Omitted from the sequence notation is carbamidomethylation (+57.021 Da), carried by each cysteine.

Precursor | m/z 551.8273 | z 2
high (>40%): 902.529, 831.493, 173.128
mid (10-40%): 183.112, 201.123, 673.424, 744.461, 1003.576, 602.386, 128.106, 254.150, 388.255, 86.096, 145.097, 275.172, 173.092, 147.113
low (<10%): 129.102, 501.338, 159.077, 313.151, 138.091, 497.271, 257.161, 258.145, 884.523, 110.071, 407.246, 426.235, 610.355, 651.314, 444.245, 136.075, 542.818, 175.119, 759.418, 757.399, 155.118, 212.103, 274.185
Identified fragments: y9+ (902.529); y8+ (831.493); a2+ (173.128); b2-H2O+ (183.112); b2+ (201.123); y6+ (673.424); y7+ (744.461); y10+ (1003.576); y5+ (602.386); b3-H2O+ (254.150); y3+ (388.255); Imm-L/I (86.096); internal TA-CO (145.097); y2+ (275.172); internal TA (173.092); y1+ (147.113); y1-H2O+ (129.102); y4+ (501.338); internal AS (159.077); y2-H2O+ (257.161); y2-NH3+ (258.145); y9-H2O+ (884.523); y8-H2O++ (407.246); precursor-H2O++ (542.818)
Ranked matches: {"VTASAATLLQK": 0.99}
Theoretical neutral mass: 1101.6394 Da; Explained intensity: 85%; Cleavages seen: 10 of 10; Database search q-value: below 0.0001

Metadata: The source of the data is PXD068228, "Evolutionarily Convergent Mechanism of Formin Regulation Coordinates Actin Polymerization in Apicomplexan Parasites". Sample origin: Toxoplasma gondii ME49. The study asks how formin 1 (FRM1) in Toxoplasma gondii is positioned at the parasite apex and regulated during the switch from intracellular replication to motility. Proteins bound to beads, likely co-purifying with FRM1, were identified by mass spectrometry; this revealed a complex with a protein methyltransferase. The sample: strain: ME49; extract: in-gel tryptic digest. Enzyme used for proteolysis: trypsin. For these measurements the instrument was Orbitrap Eclipse.